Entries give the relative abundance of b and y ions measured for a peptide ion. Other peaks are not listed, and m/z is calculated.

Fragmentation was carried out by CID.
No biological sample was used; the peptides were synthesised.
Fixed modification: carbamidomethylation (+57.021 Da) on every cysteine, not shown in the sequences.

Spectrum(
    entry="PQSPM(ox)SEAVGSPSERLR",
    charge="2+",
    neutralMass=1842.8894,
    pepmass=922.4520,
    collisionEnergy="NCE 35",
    peaks=[(288.203, 100, "y2"), (313.151, 6, "b3"), (410.203, 4, "b4"), (444.304, 26, "y3"), (451.246, 3, "y8++"), (536.299, 7, "y10++"), (557.239, 2, "b5"), (644.271, 5, "b6"), (644.336, 5, "y12++"), (660.379, 7, "y5"), (717.854, 21, "y13++"), (757.432, 34, "y6"), (766.380, 42, "y14++"), (773.313, 23, "b7"), (778.854, 28, "b15++"), (809.896, 23, "y15++"), (835.396, 12, "b16++"), (844.351, 24, "b8"), (844.464, 24, "y7"), (873.926, 28, "y16++"), (901.485, 47, "y8"), (943.419, 5, "b9"), (1000.440, 9, "b10"), (1000.553, 9, "y9"), (1071.591, 42, "y10"), (1087.472, 3, "b11"), (1184.525, 3, "b12"), (1200.633, 10, "y11"), (1271.557, 7, "b13"), (1287.665, 12, "y12"), (1400.600, 7, "b14"), (1434.701, 1, "y13"), (1531.753, 2, "y14"), (1618.785, 3, "y15"), (1669.785, 27, "b16")]
)

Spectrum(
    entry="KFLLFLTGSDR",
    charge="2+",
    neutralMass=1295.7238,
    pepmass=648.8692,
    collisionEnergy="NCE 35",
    peaks=[(268.127, 1, "y5++"), (276.171, 11, "b2"), (290.146, 1, "y2"), (325.207, 1, "b5++"), (377.178, 4, "y3"), (389.255, 15, "b3"), (398.203, 1, "y7++"), (432.273, 1, "b7++"), (434.199, 30, "y4"), (502.339, 34, "b4"), (504.300, 1, "b9++"), (511.287, 1, "y9++"), (535.247, 49, "y5"), (584.822, 2, "y10++"), (762.491, 26, "b6"), (795.400, 100, "y7"), (863.539, 17, "b7"), (908.484, 59, "y8"), (920.560, 3, "b8"), (1007.592, 1, "b9"), (1021.568, 66, "y9"), (1122.619, 17, "b10"), (1168.636, 67, "y10")]
)

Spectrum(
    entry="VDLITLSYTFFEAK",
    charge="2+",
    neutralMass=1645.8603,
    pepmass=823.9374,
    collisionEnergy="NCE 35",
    peaks=[(328.187, 9, "b3"), (347.193, 2, "y3"), (441.271, 8, "b4"), (453.224, 1, "y7++"), (494.261, 7, "y4"), (542.318, 8, "b5"), (553.282, 1, "y9++"), (603.806, 1, "y10++"), (641.329, 8, "y5"), (655.403, 19, "b6"), (660.348, 2, "y11++"), (716.890, 51, "y12++"), (742.377, 42, "y6"), (742.435, 42, "b7"), (774.403, 2, "y13++"), (905.440, 100, "y7"), (905.498, 100, "b8"), (992.472, 85, "y8"), (1006.546, 3, "b9"), (1105.556, 20, "y9"), (1153.614, 3, "b10"), (1206.604, 49, "y10"), (1300.682, 1, "b11"), (1319.688, 6, "y11"), (1429.725, 5, "b12"), (1432.772, 1, "y12"), (1500.762, 3, "b13"), (1547.799, 1, "y13")]
)

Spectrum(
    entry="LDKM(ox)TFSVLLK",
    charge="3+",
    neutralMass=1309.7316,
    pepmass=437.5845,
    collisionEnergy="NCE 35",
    peaks=[(147.113, 3, "y1"), (179.110, 1, "b3++"), (187.144, 2, "y3++"), (229.118, 11, "b2"), (236.678, 1, "y4++"), (252.628, 1, "b4++"), (260.197, 6, "y2"), (280.194, 6, "y5++"), (303.152, 5, "b5++"), (353.729, 27, "y6++"), (357.213, 2, "b3"), (373.281, 21, "y3"), (376.686, 33, "b6++"), (420.202, 10, "b7++"), (469.736, 2, "b8++"), (472.349, 19, "y4"), (477.770, 4, "y8++"), (504.249, 3, "b4"), (526.278, 4, "b9++"), (541.818, 27, "y9++"), (559.381, 100, "y5"), (582.820, 3, "b10++"), (599.331, 72, "y10++"), (605.296, 7, "b5"), (706.450, 6, "y6"), (752.365, 4, "b6"), (807.497, 2, "y7"), (839.397, 2, "b7"), (938.465, 1, "b8"), (954.533, 1, "y8"), (1051.549, 1, "b9")]
)